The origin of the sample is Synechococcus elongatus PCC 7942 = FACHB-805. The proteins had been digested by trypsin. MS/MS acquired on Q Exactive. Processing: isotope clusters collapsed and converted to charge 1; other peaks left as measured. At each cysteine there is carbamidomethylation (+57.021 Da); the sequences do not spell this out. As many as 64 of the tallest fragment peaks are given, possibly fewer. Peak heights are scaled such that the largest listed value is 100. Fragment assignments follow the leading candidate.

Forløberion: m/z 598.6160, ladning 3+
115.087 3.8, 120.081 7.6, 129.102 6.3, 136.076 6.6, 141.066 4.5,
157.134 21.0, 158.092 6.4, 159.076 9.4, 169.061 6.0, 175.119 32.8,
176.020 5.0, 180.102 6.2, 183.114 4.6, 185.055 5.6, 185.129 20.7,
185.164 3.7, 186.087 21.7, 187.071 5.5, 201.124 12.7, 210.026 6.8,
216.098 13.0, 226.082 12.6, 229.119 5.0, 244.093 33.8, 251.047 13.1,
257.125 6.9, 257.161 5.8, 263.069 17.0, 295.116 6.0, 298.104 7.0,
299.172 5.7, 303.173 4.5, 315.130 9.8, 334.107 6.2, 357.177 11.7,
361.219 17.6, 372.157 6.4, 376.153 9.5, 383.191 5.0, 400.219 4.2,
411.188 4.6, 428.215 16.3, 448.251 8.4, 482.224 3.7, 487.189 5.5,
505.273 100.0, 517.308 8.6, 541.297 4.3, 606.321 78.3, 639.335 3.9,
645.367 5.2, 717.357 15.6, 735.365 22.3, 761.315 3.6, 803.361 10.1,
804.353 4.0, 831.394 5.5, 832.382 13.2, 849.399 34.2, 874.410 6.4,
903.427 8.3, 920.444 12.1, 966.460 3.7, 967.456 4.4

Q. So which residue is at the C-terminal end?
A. Arginine, i.e. R.

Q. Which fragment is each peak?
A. 141.07 (internal TG-H2O); 157.13 (a2); 158.09 (y1-NH3); 159.08 (internal TG); 175.12 (y1); 185.13 (b2); 186.09 (internal AN); 187.07 (internal DA); 216.10 (internal NE-CO); 226.08 (internal NE-H2O); 244.09 (internal NE); 257.13 (internal AAN); 257.16 (y2-NH3); 263.07 (internal M[Oxidation]D); 299.17 (b3); 315.13 (internal ANE); 334.11 (internal M[Oxidation]DA); 357.18 (internal NEL); 361.22 (y3); 376.15 (internal LM[Oxidation]D); 400.22 (a4); 411.19 (b4-NH3); 428.22 (b4); 448.25 (y4); 505.27 (y5); 541.30 (b5); 606.32 (y6); 717.36 (y7-H2O); 735.37 (y7); 803.36 (b7); 831.39 (y8-H2O); 832.38 (y8-NH3); 849.40 (y8); 920.44 (y9)

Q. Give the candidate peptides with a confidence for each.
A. LANELM[Oxidation]DAANETGSSVR - 99%

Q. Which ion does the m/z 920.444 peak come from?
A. The signal at m/z 920.444 corresponds to y9, namely the last 9 residues (ANETGSSVR), charge 1+.

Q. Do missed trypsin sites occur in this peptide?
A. Count: 0.

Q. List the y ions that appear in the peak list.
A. y1, y3, y4, y5, y6, y7, y8 and y9.